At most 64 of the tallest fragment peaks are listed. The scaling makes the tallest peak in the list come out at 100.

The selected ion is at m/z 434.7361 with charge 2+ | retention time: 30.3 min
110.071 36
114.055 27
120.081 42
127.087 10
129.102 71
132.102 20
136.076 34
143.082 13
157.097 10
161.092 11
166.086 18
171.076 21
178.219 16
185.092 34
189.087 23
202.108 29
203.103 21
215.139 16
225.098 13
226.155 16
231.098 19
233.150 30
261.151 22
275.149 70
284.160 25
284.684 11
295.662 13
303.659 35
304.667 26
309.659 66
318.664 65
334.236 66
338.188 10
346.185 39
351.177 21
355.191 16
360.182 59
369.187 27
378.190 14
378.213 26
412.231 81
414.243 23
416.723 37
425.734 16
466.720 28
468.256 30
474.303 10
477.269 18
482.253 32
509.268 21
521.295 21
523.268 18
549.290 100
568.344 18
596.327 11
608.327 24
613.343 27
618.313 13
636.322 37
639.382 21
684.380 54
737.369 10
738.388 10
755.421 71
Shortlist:
  (ac)-AAARHSTL, probability 99%
Mods: acetylation on the N-terminus
Chemical formula: C36H61N13O12
Matched intensity: 55%
Source protein: Spermine synthase (SMS, P52788)
Residues: 2-9
Residues the ladder does not order: none
Peak assignments:
110.071 36 imm(H)
114.055 27 b1
120.081 42 ?
127.087 10 ?
129.102 71 ?
132.102 20 y1
136.076 34 ?
143.082 13 internal-AA
157.097 10 a2
161.092 11 internal-ST-CO
166.086 18 ?
171.076 21 internal-ST-H2O
178.219 16 ?
185.092 34 b2
189.087 23 internal-ST
202.108 29 ?
203.103 21 ?
215.139 16 y2-H2O
225.098 13 internal-HS
226.155 16 ?
231.098 19 ?
233.150 30 y2
261.151 22 ?
275.149 70 b5^2
284.160 25 ?
284.684 11 ?
295.662 13 ?
303.659 35 ?
304.667 26 ?
309.659 66 b6-H2O^2
318.664 65 b6^2
334.236 66 ?
338.188 10 ?
346.185 39 ?
351.177 21 ?
355.191 16 ?
360.182 59 b7-H2O^2
369.187 27 b7^2
378.190 14 ?
378.213 26 y7^2
412.231 81 b4
414.243 23 ?
416.723 37 ?
425.734 16 parent-H2O^2
466.720 28 ?
468.256 30 ?
474.303 10 ?
477.269 18 ?
482.253 32 ?
509.268 21 ?
521.295 21 a5
523.268 18 ?
549.290 100 b5
568.344 18 ?
596.327 11 ?
608.327 24 a6
613.343 27 y5
618.313 13 b6-H2O
636.322 37 b6
639.382 21 ?
684.380 54 y6
737.369 10 b7
738.388 10 y7-NH3
755.421 71 y7

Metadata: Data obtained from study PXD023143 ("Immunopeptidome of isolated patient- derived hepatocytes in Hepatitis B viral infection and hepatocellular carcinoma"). The biological source of the sample is Homo sapiens. Sample conditions: extract: HLA-I bound peptides (immunoprecipitation). No enzymatic digestion preceded the measurement of these peptides. Acquisition details: instrument Orbitrap Fusion Lumos, fragmentation HCD.